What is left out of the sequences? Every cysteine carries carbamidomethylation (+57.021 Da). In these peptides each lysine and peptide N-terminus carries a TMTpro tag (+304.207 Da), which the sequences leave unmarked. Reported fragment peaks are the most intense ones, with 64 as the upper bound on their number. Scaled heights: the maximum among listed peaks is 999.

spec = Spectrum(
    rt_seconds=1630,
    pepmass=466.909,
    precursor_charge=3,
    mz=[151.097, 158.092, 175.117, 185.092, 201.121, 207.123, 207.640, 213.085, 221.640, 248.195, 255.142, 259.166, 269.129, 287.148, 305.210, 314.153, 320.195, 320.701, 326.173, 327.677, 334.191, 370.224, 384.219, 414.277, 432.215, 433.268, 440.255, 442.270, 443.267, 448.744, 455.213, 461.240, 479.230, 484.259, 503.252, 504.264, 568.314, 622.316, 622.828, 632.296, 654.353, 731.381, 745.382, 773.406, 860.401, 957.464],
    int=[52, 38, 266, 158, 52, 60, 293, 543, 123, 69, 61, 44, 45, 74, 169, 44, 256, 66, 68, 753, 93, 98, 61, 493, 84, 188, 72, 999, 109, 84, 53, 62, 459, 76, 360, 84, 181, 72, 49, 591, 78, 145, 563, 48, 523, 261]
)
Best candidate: HPDIEAQER - near certain
PTMs: only the fixed ones | Monoisotopic mass: 1397.7224 Da | Matched intensity: 75% | Bonds covered: 7 of 8 | Organism: Homo sapiens | Precursor neutral mass: 1397.705 Da
Peak annotations: 158.092 y1-17, 175.117 y1, 185.092 internal PD-28, 213.085 internal PD, 221.640 b1(2+), 305.210 intact tag, 327.677 b3(2+), 384.219 b4(2+), 414.277 a1, 432.215 y3, 442.270 b1, 448.744 b5(2+), 455.213 internal PDIE, 461.240 prec-17(3+), 479.230 y8(2+), 484.259 b6(2+), 503.252 y4, 632.296 y5, 654.353 b3, 745.382 y6, 860.401 y7, 957.464 y8

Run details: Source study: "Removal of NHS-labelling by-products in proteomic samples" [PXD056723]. Species listed for the study: Homo sapiens and Bos taurus. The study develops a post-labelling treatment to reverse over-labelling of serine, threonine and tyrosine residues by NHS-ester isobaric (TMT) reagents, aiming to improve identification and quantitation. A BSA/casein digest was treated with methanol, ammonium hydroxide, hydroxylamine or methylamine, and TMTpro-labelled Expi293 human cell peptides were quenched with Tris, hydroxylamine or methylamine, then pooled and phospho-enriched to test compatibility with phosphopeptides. Experimental condition: strain: Expi293; material: cell line tryptic peptides; treatment: Tris quench. The digestion used trypsin. Tandem mass spectra were obtained on Orbitrap Ascend by means of HCD fragmentation.